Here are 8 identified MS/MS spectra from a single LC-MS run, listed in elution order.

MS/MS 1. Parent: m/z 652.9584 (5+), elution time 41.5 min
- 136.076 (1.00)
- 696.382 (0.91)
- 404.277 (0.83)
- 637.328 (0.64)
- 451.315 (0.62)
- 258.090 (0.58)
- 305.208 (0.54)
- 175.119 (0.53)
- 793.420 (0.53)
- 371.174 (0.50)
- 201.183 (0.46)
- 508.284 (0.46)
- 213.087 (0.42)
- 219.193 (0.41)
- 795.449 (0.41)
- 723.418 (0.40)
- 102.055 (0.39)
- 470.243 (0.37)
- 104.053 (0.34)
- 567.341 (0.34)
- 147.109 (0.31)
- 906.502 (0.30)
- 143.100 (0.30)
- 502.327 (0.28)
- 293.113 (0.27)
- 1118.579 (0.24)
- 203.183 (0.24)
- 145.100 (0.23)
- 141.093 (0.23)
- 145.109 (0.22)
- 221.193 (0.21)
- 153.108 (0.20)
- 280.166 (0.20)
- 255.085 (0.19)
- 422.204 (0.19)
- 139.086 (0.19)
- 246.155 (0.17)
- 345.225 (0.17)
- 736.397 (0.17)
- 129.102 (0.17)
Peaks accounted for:
- 175.119: y1 +R
- 246.155: y2 +A
- 345.225: y3 +V
- 508.284: y4 +Y
- 637.328: y5 +E
- 736.397: y6 +V
- 793.420: y7 +G
- 906.502: y8 +L
- 1118.579: y10 +PD
- 404.277: b1 +[iTRAQ8plex]-V
- 567.341: b2 +Y
- 696.382: b3 +E
- 795.449: b4 +V
- 723.418: b7^2 +MSK[iTRAQ8plex]
- 213.087: internal-PD
- 258.090: internal-PC[Carbamidomethyl]
- 293.113: internal-YE
- 371.174: internal-PC[Carbamidomethyl]I
- 470.243: internal-PC[Carbamidomethyl]IV
- 102.055: immonium E
- 104.053: immonium M
- 136.076: immonium Y
Best hit: [iTRAQ8plex]-VYEVMSK[iTRAQ8plex]PC[Carbamidomethyl]IVINPDLGVEYVAR via the M+1 peak
Estimated probability: 90%
Could also be: [iTRAQ8plex]-VYEVMSK[iTRAQ8plex]PC[Carbamidomethyl]IVIN[Deamidated]PDLGVEYVAR, probability 10%
The extra dalton could be deamidation or an isotope peak.
Calculated mass: 3258.7606 Da | Bond coverage: 14 of 22 | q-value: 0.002 | From protein: CP12 polypeptide (MAE_59170, B0JJ31)

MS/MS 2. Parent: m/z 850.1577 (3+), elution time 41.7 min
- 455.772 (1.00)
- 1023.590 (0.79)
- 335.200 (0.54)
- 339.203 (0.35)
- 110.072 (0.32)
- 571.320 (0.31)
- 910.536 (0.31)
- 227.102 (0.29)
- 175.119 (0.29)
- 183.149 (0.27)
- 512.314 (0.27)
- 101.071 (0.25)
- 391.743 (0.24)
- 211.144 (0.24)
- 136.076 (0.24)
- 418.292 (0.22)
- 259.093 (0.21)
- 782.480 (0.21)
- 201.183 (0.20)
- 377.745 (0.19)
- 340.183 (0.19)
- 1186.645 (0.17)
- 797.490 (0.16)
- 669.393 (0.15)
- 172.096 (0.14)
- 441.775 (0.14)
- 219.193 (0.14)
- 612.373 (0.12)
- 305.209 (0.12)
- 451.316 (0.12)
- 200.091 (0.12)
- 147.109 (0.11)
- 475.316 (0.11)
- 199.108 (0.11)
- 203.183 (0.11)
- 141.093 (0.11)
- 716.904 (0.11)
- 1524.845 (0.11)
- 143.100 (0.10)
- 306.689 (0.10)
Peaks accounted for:
- 175.119: y1 +R
- 571.320: y5
- 797.490: y7 +LL
- 1023.590: y9 +PE
- 1186.645: y10 +Y
- 1524.845: y13 +PLQ
- 418.292: b1 +[iTRAQ8plex]-I
- 475.316: b2 +G
- 612.373: b3 +H
- 306.689: b3^2
- 669.393: b4 +G
- 335.200: b4^2
- 782.480: b5 +I
- 391.743: b5^2
- 910.536: b6 +Q
- 455.772: b6^2
- 512.314: b7^2 +I
- 183.149: internal-IP-28
- 199.108: internal-PE-28
- 211.144: internal-IP
- 227.102: internal-PE
- 339.203: internal-QIP
- 340.183: internal-PEL
- 101.071: immonium Q
- 110.072: immonium H
- 136.076: immonium Y
- 305.209: cleaved tag
Best hit: [iTRAQ8plex]-IGHGIQIPLQYPELLPEVAR via the M+1 peak
Estimated probability: 99%
Calculated mass: 2546.4527 Da | Bond coverage: 12 of 19 | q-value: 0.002 | From protein: adenosine deaminase (MAE_50410, B0JWX6)

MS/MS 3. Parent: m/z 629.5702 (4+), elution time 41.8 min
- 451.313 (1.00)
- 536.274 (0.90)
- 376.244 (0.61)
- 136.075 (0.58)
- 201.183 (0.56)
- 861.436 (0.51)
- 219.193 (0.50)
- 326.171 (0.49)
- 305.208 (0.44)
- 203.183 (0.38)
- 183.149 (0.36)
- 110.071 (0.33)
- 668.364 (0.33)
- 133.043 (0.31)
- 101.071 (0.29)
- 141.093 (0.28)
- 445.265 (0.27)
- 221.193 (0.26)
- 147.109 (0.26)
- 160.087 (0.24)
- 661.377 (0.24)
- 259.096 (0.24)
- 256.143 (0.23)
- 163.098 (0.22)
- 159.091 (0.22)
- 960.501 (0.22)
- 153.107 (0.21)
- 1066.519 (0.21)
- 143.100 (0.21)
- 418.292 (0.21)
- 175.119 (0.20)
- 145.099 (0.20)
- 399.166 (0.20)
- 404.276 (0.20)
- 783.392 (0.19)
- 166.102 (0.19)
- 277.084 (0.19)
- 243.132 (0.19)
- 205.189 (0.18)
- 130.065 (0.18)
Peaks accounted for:
- 451.313: y1 +K[iTRAQ8plex]
- 668.364: y3 +GC[Carbamidomethyl]
- 783.392: y4 +D
- 1066.519: y6 +PW
- 376.244: b1 +[iTRAQ8plex]-A
- 536.274: b2 +C[Carbamidomethyl]
- 861.436: b5 +PLD
- 960.501: b6 +V
- 326.171: y3-17^2
- 133.043: immonium C(cam)
- 159.091: immonium W
- 305.208: cleaved tag
Best hit: [iTRAQ8plex]-AC[Carbamidomethyl]PLDVLEM[Oxidation]VPWDGC[Carbamidomethyl]K[iTRAQ8plex] via the M+1 peak
Estimated probability: 99%
Calculated mass: 2513.2578 Da | Bond coverage: 8 of 15 | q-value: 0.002 | From protein: Photosystem I iron-sulfur center (psaC, B0JJ37)

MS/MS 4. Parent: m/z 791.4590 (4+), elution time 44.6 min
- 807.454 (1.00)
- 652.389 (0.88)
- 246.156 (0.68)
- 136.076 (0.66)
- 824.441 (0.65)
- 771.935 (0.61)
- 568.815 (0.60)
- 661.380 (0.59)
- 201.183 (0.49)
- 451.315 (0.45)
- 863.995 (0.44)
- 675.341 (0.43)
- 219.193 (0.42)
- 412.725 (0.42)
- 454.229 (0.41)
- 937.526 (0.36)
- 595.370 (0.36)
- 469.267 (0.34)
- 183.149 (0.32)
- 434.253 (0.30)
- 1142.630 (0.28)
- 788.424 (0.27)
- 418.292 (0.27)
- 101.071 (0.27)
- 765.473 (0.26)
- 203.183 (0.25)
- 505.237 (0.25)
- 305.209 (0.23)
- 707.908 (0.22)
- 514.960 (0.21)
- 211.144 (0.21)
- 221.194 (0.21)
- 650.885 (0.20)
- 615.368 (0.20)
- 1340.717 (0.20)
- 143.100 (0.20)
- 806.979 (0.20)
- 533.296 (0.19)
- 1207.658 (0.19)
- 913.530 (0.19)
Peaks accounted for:
- 451.315: y1 +K[iTRAQ8plex]
- 595.370: y3 +GS
- 652.389: y4 +G
- 765.473: y5 +I
- 434.253: b1 +[iTRAQ8plex]-E
- 661.380: b3 +LN
- 824.441: b4 +Y
- 937.526: b5 +L
- 1207.658: b8 +QAA
- 1142.630: b18^2
- 101.071: immonium Q
- 136.076: immonium Y
- 305.209: cleaved tag
Best hit: [iTRAQ8plex]-ELNYLQAAIETPQRPLAAIIGGSK[iTRAQ8plex] via the M+1 peak
Estimated probability: 90%
Calculated mass: 3160.8070 Da | Bond coverage: 10 of 23 | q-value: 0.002 | From protein: Phosphoglycerate kinase (pgk, B0JT86)

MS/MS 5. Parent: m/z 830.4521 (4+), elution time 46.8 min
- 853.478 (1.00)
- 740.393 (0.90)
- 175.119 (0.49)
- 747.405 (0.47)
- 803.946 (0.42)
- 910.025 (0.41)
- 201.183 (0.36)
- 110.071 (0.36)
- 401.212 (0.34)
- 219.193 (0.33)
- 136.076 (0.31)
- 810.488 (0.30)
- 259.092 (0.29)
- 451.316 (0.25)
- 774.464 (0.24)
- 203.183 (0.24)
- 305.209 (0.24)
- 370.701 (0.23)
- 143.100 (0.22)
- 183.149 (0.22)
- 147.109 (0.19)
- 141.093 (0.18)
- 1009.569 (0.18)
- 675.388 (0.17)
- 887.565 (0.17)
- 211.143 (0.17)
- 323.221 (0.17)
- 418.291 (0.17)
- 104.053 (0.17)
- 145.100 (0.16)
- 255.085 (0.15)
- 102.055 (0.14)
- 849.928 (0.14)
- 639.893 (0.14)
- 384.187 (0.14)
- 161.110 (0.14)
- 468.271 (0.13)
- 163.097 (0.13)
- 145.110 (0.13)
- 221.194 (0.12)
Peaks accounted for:
- 175.119: y1 +R
- 401.212: y3 +PE
- 740.393: y6 +PIE
- 370.701: y6^2
- 853.478: y7 +L
- 1009.569: y9 +GV
- 468.271: b1 +[iTRAQ8plex]-Y
- 747.405: b7^2
- 803.946: b8^2 +L
- 910.025: b10^2 +VI
- 384.187: y3-17
- 183.149: internal-LP-28
- 211.143: internal-LP
- 102.055: immonium E
- 104.053: immonium M
- 136.076: immonium Y
- 305.209: cleaved tag
Best hit: [iTRAQ8plex]-YYVTK[iTRAQ8plex]DDLVIMASEAGVLPIEPER via the M+2 peak
Estimated probability: 90%
Calculated mass: 3315.7886 Da | Bond coverage: 9 of 23 | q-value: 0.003 | From protein: NADH-dependent glutamate synthase large subunit (gltB, B0JQB9)

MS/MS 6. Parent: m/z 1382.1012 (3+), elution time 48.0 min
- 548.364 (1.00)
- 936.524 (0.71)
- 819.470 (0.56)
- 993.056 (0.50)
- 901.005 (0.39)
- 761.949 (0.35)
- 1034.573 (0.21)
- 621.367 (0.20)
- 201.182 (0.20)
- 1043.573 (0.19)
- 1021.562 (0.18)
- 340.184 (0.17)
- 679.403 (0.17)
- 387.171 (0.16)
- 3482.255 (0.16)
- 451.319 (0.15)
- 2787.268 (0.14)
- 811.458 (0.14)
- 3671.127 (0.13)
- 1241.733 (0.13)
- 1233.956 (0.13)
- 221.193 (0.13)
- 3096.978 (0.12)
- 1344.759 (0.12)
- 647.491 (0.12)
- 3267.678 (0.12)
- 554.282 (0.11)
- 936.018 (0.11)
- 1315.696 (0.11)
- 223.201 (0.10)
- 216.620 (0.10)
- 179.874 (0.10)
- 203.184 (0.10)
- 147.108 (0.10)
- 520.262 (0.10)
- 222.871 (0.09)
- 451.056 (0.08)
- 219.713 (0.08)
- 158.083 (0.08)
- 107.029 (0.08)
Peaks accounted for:
- 451.319: y1 +K[iTRAQ8plex]
- 548.364: y2 +P
- 679.403: y3 +M
- 1344.759: y9
- 1241.733: b5
- 621.367: b5^2
- 761.949: b8^2 +PLA
- 819.470: b9^2 +D
- 901.005: b10^2 +Y
- 936.524: b11^2 +A
- 993.056: b12^2 +L
- 1043.573: b13^2 +T
- 1034.573: b13-18^2
- 340.184: internal-PEL
Best hit: [iTRAQ8plex]-NNIK[iTRAQ8plex]YPLADYALTPSMAIVDPELVLNMPK[iTRAQ8plex] via the M+1 peak
Estimated probability: 90%
Calculated mass: 4142.2928 Da | Bond coverage: 11 of 28 | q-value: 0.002 | From protein: Aldehyde-alcohol dehydrogenase (MAE_49340, B0JW13)

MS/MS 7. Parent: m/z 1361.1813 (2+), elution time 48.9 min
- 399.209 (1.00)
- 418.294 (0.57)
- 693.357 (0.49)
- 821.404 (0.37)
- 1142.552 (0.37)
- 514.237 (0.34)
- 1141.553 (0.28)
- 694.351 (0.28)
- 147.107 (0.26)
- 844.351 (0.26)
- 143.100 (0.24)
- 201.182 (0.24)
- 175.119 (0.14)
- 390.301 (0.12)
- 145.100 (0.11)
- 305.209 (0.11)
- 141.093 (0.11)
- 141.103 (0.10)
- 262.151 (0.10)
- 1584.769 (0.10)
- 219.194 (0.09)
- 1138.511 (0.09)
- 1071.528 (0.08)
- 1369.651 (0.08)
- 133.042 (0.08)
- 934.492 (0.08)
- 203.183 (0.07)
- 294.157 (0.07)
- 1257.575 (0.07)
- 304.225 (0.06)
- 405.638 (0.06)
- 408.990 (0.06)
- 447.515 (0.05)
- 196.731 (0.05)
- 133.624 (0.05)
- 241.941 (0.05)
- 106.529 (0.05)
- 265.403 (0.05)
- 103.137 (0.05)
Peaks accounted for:
- 175.119: y1 +R
- 262.151: y2 +S
- 399.209: y3 +H
- 514.237: y4 +D
- 844.351: y7 +SQD
- 1141.553: y10 +ALL
- 1369.651: y12 +LD
- 1071.528: y19^2
- 418.294: b1 +[iTRAQ8plex]-I
- 693.357: b3 +C[Carbamidomethyl]D
- 821.404: b4 +Q
- 934.492: b5 +I
- 390.301: a1
- 133.042: immonium C(cam)
- 1142.552: y10 13C
Best hit: [iTRAQ8plex]-IC[Carbamidomethyl]DQISDTILDALLSQDDHSR via the M+2 peak
Estimated probability: 99%
Calculated mass: 2718.3437 Da | Bond coverage: 12 of 20 | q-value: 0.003 | From protein: S-adenosylmethionine synthase (metK, B0JUH1)

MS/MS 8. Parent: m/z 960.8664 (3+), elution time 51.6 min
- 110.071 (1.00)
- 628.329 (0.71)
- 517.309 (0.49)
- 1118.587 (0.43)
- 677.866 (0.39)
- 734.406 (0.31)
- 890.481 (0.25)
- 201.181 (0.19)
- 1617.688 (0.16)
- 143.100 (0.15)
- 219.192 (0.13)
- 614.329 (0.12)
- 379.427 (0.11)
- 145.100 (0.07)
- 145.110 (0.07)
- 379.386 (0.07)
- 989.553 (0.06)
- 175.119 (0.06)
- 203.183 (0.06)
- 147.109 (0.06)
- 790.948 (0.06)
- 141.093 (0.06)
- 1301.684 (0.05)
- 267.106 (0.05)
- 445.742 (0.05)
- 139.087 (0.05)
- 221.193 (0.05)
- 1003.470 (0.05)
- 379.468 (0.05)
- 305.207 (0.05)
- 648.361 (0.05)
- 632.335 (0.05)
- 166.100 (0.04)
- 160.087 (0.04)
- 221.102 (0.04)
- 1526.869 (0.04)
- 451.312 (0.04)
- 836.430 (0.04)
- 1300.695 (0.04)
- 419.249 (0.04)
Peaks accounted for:
- 175.119: y1 +R
- 517.309: y5
- 632.335: y6 +N[Deamidated]
- 1003.470: y9 +EQN
- 1300.695: y12 +ALL
- 419.249: b1 +[iTRAQ8plex]-N
- 648.361: b3 +QT
- 890.481: b5 +LE
- 989.553: b6 +V
- 1118.587: b7 +E
- 628.329: b8^2 +H
- 677.866: b9^2 +V
- 734.406: b10^2 +I
- 790.948: b11^2 +I
- 614.329: y6-18
- 267.106: internal-EH
- 110.071: immonium H
Best hit: [iTRAQ8plex]-NQTLEVEHVIIALLEQNN[Deamidated]GLATR
Estimated probability: 98%
Calculated mass: 2879.5659 Da | Precursor error: +4.0 ppm | Bond coverage: 13 of 22 | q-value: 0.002 | From protein: Chaperone protein ClpB (clpB, B0JQ24)

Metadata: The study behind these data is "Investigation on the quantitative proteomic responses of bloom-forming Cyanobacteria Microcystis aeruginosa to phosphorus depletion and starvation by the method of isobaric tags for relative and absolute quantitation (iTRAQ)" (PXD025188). The sample was prepared from Microcystis aeruginosa. The study asks how phosphorus limitation changes the proteome of the bloom-forming cyanobacterium Microcystis aeruginosa FACHB-905 and its microcystin production. Cultures were grown for 7 days at 5.4, 0.054 or 0 mg/L phosphorus, and biological replicates were combined in one 8-plex iTRAQ experiment. The runs are the 15 SCX fractions of that single labelled mixture. The sample: strain: FACHB-905; material: cells; medium: BG-11 with varied phosphorus; time: 7 days; mixed conditions: phosphorus 5.4 mg/L (2 replicates), 0.054 mg/L (3 replicates), 0 mg/L (3 replicates); fraction: SCX fraction 9. Protease: trypsin. Mass spectrometer: Q Exactive HF. Fragmentation method: HCD.